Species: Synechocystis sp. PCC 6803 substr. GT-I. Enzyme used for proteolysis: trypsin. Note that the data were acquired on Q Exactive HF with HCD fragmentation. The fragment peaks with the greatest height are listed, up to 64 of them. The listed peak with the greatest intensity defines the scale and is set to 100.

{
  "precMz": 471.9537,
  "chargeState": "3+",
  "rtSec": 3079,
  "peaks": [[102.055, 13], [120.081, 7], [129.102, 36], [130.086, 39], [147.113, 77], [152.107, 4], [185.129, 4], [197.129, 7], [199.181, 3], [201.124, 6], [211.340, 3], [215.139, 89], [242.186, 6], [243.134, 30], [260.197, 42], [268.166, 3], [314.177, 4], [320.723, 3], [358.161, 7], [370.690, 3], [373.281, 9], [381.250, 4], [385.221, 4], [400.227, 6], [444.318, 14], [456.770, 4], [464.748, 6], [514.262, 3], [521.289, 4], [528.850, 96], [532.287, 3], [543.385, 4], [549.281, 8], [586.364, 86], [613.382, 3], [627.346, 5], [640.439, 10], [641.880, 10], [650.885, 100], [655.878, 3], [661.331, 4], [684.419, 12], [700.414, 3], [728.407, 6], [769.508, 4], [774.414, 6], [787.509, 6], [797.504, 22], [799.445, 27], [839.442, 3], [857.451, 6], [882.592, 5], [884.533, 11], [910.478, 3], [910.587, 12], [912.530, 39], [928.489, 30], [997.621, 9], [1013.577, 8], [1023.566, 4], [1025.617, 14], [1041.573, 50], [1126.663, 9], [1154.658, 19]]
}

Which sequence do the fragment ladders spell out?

The precursor sits at m/z 471.9537 with charge 3+, so the neutral mass is 1412.839 Da.

y series, read from the C-terminus, beginning at water plus a proton (19.018):
y1 147.113: +128.095 = K
y2 260.197: +113.084 = L/I
y3 373.281: +113.084 = L/I
y4 444.318: +71.037 = A
y5 543.385: +99.067 = V
y6 640.439: +97.054 = P
y7 787.509: +147.070 = F
Going from the last y ion to the whole peptide (MH+): 626.34 = residues not identified by this step

b ladder, starting at 1.007 for a proton, read from the N-terminus:
b2 243.134: +242.127 = a gap consistent with E + L/I, or K + N
b3 358.161: +115.027 = D
b5 627.346: +269.185 = a gap consistent with L/I + R
b6 774.414: +147.068 = F
b? 1041.573: +267.159 = residues not identified by this step
b? 1154.658: +113.085 = L/I
Gap from the last b ion to MH+ - H2O: 241.18 = a gap consistent with K + L/I

From these steps alone: {242.127}D{269.185}FPVALLK. Mass does not tell L from I, so L stands for either.

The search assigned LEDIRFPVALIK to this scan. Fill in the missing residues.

Gap 242.127 -> LE (242.127)
Gap 269.185 -> IR (269.185)
The peptide's calculated mass is 1412.839 Da.

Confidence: 99%
Peak labels: {"650.885": "y11++", "528.850": "y9++", "215.139": "a2+", "586.364": "y10++", "147.113": "y1+", "1041.573": "b9+", "260.197": "y2+", "130.086": "y1-NH3+", "129.102": "y1-H2O+", "243.134": "b2+", "1154.658": "b10+", "444.318": "y4+", "102.055": "imm(E)", "641.880": "y11-H2O++", "640.439": "y6+", "373.281": "y3+", "1126.663": "a10+", "1013.577": "a9+", "120.081": "imm(F)", "358.161": "b3+", "197.129": "int(PV)", "242.186": "y2-H2O+", "774.414": "b6+", "787.509": "y7+", "627.346": "b5+", "1023.566": "b9-H2O+", "381.250": "int(PVAL)", "314.177": "b5++", "521.289": "b9++", "385.221": "int(DIR)", "543.385": "y5+", "185.129": "int(AL)", "268.166": "int(PVA)", "320.723": "y6++", "514.262": "int(EDIR)", "532.287": "int(DIRF)"}